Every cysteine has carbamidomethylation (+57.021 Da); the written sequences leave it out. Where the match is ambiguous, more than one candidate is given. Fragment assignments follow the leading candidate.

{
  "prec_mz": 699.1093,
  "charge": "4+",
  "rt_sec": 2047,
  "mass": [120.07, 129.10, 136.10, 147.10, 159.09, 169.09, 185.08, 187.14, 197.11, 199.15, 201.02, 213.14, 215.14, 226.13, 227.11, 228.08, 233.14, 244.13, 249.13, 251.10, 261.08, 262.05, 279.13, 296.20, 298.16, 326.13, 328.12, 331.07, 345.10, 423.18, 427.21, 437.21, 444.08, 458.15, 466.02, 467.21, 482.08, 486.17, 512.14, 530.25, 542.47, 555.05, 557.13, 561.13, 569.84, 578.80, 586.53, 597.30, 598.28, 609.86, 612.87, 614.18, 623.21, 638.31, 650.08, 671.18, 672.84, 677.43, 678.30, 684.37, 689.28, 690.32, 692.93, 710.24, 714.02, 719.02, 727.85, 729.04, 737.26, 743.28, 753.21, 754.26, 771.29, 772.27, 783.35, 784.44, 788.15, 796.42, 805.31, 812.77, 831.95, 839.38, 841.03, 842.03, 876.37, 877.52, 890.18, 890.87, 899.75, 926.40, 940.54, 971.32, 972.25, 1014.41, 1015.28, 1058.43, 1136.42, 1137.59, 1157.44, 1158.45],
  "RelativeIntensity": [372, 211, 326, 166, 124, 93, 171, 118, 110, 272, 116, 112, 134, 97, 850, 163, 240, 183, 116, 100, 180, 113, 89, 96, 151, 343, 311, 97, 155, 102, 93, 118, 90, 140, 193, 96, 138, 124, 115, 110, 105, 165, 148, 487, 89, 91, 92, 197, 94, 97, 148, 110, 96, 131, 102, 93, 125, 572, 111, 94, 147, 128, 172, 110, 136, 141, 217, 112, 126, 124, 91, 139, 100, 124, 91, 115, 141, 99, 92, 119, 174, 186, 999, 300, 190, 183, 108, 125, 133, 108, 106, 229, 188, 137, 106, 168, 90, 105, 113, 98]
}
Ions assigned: y1 +K 147.10 | y3 +FE 423.18 | y7 737.26 | y9 +PH 971.32 | y10 +S 1058.43 | y11 +V 1157.44 | y13^2 +PV 677.43 | y14^2 +T 727.85 | y16^2 +PE 841.03 | y16^3 561.13 | b2 +(ac)-AL 227.11 | b3 +V 326.13 | b4 +C 486.17 | b5 +A 557.13 | b7 +LT 771.29 | b9 +NE 1014.41 | b22^2 1136.42 | a2 199.15 | a3 298.16 | immonium F 120.07 | b9+i 1015.28 | y11+i 1158.45
Proposed sequence: (ac)-ALVCALTNEVPETPVVSPHSGAVFEK (near certain)
Modifications: acetylation on the N-terminus | Chemical formula: C124H197N31O40S | Monoisotopic mass: 2792.4055 Da | Bond coverage: 16 of 25 | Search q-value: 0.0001 | Protein match: Pre-mRNA-processing factor 19 (Prp19, Q7KLW9) | Protein positions: 2-27 | Species: Drosophila melanogaster | Neutral mass: 2792.408 Da | Stretches of unproven order: A1-L2, L6-T7, N8-E9, P11-E12, P14-V15, P18-H19, S20-A22, F24-E25

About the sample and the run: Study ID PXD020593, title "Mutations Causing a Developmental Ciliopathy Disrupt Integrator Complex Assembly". Organisms in this study: Drosophila melanogaster and Homo sapiens. Sample details: strain: S2. Enzyme used for proteolysis: trypsin. The instrument used was Orbitrap Fusion. Fragment tolerance: 0.5 m/z.